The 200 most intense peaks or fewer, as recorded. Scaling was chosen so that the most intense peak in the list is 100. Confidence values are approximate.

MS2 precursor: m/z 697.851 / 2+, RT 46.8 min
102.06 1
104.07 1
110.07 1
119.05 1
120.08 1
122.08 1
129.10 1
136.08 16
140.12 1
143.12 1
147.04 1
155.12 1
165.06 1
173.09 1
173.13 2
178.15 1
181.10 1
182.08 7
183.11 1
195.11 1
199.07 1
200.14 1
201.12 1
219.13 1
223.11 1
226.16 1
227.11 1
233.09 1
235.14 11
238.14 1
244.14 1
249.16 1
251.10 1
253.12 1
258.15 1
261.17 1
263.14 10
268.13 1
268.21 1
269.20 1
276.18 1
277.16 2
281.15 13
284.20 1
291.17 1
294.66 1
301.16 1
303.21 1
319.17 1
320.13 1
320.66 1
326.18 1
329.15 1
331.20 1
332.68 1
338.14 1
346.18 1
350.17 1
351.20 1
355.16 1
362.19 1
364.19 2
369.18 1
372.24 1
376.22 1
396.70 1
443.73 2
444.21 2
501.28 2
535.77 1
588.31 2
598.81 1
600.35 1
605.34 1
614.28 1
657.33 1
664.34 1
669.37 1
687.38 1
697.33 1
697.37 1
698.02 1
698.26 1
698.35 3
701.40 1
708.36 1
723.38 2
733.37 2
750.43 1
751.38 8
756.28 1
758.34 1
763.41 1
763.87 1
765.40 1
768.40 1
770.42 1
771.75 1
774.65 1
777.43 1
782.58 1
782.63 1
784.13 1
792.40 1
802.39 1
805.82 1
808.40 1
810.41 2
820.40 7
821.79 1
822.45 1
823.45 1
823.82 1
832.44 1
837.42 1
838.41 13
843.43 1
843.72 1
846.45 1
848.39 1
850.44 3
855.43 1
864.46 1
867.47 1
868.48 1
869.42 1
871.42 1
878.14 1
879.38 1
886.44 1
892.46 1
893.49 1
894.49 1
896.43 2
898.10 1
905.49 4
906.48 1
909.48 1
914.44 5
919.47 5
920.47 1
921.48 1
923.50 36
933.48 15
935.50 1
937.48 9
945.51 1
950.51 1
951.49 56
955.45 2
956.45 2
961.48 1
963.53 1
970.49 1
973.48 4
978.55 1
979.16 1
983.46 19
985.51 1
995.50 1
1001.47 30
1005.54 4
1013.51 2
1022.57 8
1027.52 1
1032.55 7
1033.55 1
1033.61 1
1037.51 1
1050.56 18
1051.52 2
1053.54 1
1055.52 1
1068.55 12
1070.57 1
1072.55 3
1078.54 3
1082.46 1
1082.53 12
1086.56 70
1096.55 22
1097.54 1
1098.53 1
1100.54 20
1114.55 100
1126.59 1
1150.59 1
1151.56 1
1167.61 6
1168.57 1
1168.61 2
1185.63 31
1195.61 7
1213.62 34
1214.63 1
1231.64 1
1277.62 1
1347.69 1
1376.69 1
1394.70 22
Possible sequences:
#1 SRKESYSIYVY (confidence 99%)
Formula: C64H95N15O20 | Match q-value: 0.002 | Precursor neutral mass: 1393.687 Da | Residues the ladder does not order: S1-R2
Peak annotations: 182.08 (y1) | 281.15 (y2) | 444.21 (y3) | 1151.56 (y9) | 244.14 (b2) | 372.24 (b3) | 501.28 (b4) | 588.31 (b5) | 294.66 (b5^2+) | 751.38 (b6) | 838.41 (b7) | 951.49 (b8) | 1114.55 (b9) | 1213.62 (b10) | 263.14 (y2-H2O) | 227.11 (b2-NH3) | 733.37 (b6-H2O) | 820.40 (b7-H2O) | 933.48 (b8-H2O) | 1096.55 (b9-H2O) | 1195.61 (b10-H2O) | 723.38 (a6) | 810.41 (a7) | 923.50 (a8) | 1086.56 (a9) | 1185.63 (a10) | 1394.70 (p) | 173.13 (internal SI-CO) | 183.11 (internal SI-H2O) | 201.12 (internal SI) | 223.11 (internal SY-CO) | 233.09 (internal SY-H2O) | 249.16 (internal IY-CO) | 251.10 (internal SY) | 258.15 (internal KE) | 277.16 (internal IY) | 320.13 (internal SYS-H2O) | 338.14 (internal SYS) | 346.18 (internal YSI-H2O) | 364.19 (internal YSI) | 376.22 (internal IYV) | 102.06 (imm. E) | 136.08 (imm. Y) | 1214.63 (b10 M+1)

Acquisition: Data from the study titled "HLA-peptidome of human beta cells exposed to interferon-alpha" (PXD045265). The biological material was derived from Homo sapiens. Experimental condition: strain: ECN90 beta-cell line; material: pancreatic beta cells; treatment: interferon-alpha; fraction: odd HPLC fractions pool. Peptides analyzed as is, no protease digest. Measured on Q Exactive HF.